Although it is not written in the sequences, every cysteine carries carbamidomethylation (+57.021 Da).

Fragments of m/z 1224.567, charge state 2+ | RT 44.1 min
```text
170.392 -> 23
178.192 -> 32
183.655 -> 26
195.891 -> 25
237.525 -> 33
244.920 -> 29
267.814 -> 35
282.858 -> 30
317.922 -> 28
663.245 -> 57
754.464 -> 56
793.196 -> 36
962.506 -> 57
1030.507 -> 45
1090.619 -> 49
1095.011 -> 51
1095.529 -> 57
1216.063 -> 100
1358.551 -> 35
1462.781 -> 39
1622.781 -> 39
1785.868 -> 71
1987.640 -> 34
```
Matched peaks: 754.464 [y7], 1090.619 [y10], 1462.781 [y13], 1785.868 [y15], 1030.507 [y17 2+], 1095.011 [y18 2+], 663.245 [b6], 1358.551 [b11], 1216.063 [precursor-NH3 2+]
Candidate: SGDEHHYCCIVQHAGLAQPLR (strong, 90%)
Calculated monoisotopic mass: 2447.1223 Da; Intensity explained: 51%; Species: Homo sapiens; Order not fixed by the main ion series: S1-D3, Y7-C8, C9-V11, Q12-A14, G15-R21

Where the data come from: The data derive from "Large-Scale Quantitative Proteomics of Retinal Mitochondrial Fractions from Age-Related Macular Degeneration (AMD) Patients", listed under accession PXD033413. Sample species: Homo sapiens. Proteolysis: trypsin. Spectra from Orbitrap Fusion Lumos.